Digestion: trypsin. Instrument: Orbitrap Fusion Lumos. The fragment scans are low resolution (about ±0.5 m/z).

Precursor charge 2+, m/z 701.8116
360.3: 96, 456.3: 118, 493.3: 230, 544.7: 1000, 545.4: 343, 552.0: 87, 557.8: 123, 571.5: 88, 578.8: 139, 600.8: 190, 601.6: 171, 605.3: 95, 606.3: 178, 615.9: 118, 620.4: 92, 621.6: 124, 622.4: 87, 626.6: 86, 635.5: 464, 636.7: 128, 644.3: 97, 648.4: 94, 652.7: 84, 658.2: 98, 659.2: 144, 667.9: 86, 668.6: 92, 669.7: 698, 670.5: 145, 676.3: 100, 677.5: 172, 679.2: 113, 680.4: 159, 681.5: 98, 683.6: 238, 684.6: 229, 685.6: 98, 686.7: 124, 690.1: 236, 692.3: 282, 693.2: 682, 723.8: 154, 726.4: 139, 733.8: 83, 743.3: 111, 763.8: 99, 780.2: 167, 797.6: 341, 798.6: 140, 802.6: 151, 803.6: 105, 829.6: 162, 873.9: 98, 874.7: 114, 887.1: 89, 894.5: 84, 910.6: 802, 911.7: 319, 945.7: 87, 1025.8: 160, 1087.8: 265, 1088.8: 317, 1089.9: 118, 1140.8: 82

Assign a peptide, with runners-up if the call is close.
M[Oxidation]HTLNLAIDDED
Confidence: 99%

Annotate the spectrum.
m/z 360.3: y3-H2O
m/z 493.3: y4
m/z 606.3: y5
m/z 635.5: b11^2+
m/z 677.5: y6
m/z 693.2: precursor-H2O^2+
m/z 726.4: b6
m/z 797.6: b7
m/z 798.6: b7 isotope
m/z 910.6: b8
m/z 911.7: b8 isotope
m/z 1025.8: b9
m/z 1140.8: b10